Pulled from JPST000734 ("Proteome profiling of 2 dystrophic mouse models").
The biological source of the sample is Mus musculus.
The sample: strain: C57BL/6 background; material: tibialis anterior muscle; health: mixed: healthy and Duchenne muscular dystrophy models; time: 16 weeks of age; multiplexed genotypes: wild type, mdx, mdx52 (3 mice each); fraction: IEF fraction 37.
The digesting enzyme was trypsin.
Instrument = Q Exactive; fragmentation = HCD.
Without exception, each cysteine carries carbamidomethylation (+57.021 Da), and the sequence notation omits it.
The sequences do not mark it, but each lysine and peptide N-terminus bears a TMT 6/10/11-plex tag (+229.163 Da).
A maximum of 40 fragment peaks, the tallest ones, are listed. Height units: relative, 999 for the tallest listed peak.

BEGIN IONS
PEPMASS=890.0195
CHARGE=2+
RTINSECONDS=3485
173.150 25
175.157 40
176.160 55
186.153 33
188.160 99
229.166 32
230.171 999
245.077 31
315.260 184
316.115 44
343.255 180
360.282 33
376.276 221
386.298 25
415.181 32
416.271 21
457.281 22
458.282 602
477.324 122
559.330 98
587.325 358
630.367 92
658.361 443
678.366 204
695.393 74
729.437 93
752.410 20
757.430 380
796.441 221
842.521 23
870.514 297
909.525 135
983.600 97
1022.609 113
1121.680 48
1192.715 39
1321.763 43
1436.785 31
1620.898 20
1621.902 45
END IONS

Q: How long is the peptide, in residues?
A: Number of residues: 11.

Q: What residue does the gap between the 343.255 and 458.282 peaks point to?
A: Spacing 115.027 -> aspartate (D), residue mass 115.027.

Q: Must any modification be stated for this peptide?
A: Yes - dioxidation on W9.

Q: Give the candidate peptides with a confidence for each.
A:
1. IDEAVLITW(+31.99)TK [fairly high]

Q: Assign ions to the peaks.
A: 230.171 intact tag; 245.077 int DE; 315.260 a1; 316.115 int DEA; 343.255 b1; 376.276 y1; 415.181 int DEAV; 458.282 b2; 477.324 y2; 559.330 a3; 587.325 b3; 630.367 a4; 658.361 b4; 678.366 y3-NH3; 695.393 y3; 729.437 a5; 757.430 b5; 796.441 y4; 842.521 a6; 870.514 b6; 909.525 y5; 983.600 b7; 1022.609 y6; 1121.680 y7; 1192.715 y8; 1321.763 y9; 1436.785 y10

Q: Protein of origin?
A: Hexokinase-1 (Hk1, P17710), residues 219 to 229.

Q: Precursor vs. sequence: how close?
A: Against the calculated m/z of 890.0188, the error is +0.7 ppm.